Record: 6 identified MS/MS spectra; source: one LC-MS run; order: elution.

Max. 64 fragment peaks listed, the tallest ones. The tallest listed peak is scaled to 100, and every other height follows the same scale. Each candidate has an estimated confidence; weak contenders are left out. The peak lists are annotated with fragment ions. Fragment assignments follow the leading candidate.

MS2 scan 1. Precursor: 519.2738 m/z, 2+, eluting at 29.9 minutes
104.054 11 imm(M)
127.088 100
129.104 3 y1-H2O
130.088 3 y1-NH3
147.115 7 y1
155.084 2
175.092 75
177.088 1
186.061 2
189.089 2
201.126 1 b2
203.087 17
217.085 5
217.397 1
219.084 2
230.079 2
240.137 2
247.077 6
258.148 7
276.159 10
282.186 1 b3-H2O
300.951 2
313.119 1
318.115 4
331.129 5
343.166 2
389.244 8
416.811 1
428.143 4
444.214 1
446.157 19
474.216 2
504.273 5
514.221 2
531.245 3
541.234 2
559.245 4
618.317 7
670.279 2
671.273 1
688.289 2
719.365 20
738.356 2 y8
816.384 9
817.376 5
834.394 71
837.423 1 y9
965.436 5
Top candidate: VTVMGSASTGK
Confidence in the match: strong
Molecular formula: C42H76N12O16S
Mass error: +10.4 ppm
Intensity explained: 6%
Neutral mass: 1036.533 Da
Probable second peptide in the scan: AMDTNDIEK (2+), giving b2 at 203.087, y2 at 276.159, b3 at 318.115, y3 at 389.244, y4 at 504.273, y5 at 618.317, y6 at 719.365, y7 at 834.394, y8 at 965.436

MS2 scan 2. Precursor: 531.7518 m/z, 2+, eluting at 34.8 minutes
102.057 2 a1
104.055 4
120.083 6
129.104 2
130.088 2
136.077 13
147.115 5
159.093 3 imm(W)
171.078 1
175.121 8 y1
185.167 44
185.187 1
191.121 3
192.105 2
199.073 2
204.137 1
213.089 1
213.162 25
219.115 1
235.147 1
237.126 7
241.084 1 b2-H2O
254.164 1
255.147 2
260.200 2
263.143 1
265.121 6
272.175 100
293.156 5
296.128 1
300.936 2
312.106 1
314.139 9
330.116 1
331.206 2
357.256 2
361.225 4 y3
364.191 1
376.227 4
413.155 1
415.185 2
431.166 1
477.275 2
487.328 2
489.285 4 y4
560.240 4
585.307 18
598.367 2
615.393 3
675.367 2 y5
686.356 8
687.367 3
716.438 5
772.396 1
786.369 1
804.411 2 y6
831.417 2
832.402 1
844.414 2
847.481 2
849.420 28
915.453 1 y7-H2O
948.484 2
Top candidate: EEEWQSVR
Confidence in the match: strong
Molecular formula: C45H67N13O17
Mass error: +10.6 ppm
Intensity explained: 7%
Neutral mass: 1061.489 Da

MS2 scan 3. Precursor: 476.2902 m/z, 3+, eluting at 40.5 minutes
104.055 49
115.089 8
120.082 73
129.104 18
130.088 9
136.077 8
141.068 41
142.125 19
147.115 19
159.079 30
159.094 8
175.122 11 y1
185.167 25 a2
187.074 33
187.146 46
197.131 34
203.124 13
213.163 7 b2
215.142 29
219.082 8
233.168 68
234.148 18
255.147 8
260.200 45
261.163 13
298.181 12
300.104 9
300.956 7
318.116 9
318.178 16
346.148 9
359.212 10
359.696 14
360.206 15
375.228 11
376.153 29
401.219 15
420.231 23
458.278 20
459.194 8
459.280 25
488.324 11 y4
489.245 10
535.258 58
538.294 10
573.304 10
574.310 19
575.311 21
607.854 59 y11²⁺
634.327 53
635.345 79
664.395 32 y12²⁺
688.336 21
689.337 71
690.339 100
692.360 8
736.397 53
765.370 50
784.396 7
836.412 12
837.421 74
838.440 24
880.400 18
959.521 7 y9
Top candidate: VLVRPSGTESLIR
Confidence in the match: strong
Molecular formula: C62H111N19O19
Mass error: +12.9 ppm
Intensity explained: 9%
Neutral mass: 1425.849 Da
Probable second peptide in the scan: ADMVDWSK (2+), giving y1 at 147.115, b2 at 187.074, y2 at 234.148, b3 at 318.116, y3 at 420.231, y4 at 535.258, y5 at 634.327, y6 at 765.370, y7 at 880.400

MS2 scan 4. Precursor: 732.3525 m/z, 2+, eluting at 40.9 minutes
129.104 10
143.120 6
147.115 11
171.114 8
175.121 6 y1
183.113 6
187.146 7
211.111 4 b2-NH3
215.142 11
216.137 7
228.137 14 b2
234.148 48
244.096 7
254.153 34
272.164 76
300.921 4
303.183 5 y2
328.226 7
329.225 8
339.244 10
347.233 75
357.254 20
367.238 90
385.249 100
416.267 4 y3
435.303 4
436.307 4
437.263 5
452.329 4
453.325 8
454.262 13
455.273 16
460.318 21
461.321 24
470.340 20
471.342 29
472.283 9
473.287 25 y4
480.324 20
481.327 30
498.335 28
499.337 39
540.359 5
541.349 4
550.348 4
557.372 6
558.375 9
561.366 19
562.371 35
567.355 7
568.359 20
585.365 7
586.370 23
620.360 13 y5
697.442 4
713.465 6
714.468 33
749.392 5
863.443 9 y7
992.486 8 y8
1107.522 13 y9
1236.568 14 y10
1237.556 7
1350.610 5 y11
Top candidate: INEDENEFGLQR
Confidence in the match: strong
Molecular formula: C61H94N18O24
Mass error: +14.8 ppm
Intensity explained: 11%
Neutral mass: 1462.690 Da

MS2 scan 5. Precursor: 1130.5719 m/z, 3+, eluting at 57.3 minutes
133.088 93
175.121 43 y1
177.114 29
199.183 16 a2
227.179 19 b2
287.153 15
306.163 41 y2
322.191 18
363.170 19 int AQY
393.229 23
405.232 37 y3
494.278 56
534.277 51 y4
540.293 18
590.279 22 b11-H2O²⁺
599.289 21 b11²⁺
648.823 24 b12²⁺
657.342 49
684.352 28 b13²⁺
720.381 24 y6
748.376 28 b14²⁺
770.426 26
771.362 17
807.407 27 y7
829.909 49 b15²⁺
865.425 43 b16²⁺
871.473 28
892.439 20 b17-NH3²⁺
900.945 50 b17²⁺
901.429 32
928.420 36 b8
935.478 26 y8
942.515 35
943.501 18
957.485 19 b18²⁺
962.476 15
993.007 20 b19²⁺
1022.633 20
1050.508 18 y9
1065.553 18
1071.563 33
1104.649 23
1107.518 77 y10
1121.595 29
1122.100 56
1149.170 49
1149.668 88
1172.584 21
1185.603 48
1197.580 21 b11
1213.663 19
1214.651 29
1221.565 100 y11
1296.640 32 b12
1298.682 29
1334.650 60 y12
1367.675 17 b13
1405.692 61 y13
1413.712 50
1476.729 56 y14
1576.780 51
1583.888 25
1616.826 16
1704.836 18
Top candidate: LLDHM(ox)TSNPTAVAQYAAIAALNGDQSSVEVMR
Confidence in the match: very strong
Molecular formula: C143H233N41O50S2
Mass error: +16.1 ppm
Intensity explained: 50%
Neutral mass: 3388.694 Da

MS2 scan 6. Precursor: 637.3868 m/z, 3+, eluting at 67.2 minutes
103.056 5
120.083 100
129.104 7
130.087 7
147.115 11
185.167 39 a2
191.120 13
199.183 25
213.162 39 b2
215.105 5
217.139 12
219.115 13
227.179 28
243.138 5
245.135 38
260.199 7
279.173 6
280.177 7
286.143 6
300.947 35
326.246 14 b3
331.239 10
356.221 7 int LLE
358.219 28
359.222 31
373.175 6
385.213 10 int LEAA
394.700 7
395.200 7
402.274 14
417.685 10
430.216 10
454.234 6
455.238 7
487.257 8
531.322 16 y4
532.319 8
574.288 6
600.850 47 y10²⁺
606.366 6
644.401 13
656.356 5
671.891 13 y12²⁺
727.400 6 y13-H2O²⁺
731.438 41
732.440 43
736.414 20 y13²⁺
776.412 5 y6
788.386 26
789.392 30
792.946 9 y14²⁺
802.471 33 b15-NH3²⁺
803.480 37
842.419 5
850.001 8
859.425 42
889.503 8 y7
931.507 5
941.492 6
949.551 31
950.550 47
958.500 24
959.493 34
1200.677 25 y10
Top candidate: LVLLEAAPTILNMLKDR
Confidence in the match: very strong
Molecular formula: C86H152N22O24S
Mass error: +16.5 ppm
Intensity explained: 25%
Neutral mass: 1909.139 Da

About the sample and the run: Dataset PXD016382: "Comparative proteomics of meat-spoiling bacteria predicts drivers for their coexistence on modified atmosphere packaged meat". Proteolytic enzyme: trypsin. The mass spectrometer used was Q Exactive HF-X, with HCD as the fragmentation method.